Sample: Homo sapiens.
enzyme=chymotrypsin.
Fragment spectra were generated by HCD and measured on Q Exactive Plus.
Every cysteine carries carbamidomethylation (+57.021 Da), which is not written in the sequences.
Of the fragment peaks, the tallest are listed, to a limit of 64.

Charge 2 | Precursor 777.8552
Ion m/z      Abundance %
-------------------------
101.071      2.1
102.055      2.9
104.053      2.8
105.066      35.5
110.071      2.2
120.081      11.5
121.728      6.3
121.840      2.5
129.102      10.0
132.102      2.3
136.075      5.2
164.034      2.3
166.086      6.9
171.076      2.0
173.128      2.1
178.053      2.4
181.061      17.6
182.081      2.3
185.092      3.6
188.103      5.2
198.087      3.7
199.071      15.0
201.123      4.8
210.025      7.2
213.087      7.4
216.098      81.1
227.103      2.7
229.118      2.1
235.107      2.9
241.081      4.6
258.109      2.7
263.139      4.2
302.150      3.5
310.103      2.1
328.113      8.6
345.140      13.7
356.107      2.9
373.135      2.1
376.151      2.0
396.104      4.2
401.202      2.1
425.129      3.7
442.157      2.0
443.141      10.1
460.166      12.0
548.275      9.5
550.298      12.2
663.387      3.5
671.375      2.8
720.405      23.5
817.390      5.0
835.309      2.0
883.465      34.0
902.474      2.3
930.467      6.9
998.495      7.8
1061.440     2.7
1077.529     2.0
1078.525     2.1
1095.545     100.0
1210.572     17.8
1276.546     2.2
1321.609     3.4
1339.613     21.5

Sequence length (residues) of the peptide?
Number of residues: 13.

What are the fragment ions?
mz,ion
166.086,y1 +F
550.298,y4 +RDL
663.387,y5 +I
720.405,y6 +G
883.465,y7 +Y
998.495,y8 +D
1095.545,y9 +P
548.275,y9^2+
1210.572,y10 +D
1339.613,y11 +E
216.098,b2 +SQ
345.140,b3 +E
460.166,b4 +D
835.309,b7 +PDY
1276.546,b11
1077.529,y9-18
1078.525,y9-17
1321.609,y11-18
198.087,b2-18
199.071,b2-17
328.113,b3-17
442.157,b4-18
443.141,b4-17
188.103,a2
185.092,DP-28 internal
201.123,DL-28 internal
213.087,DP internal
229.118,DL internal
258.109,QE internal
373.135,QED internal
376.151,PDY internal
101.071,imm. Q
102.055,imm. E
120.081,imm. F
136.075,imm. Y

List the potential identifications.
1. SQEDPDYGIRDLF (confidence 0.99)

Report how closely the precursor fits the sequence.
Error -2.5 ppm vs. calculated m/z 777.8572.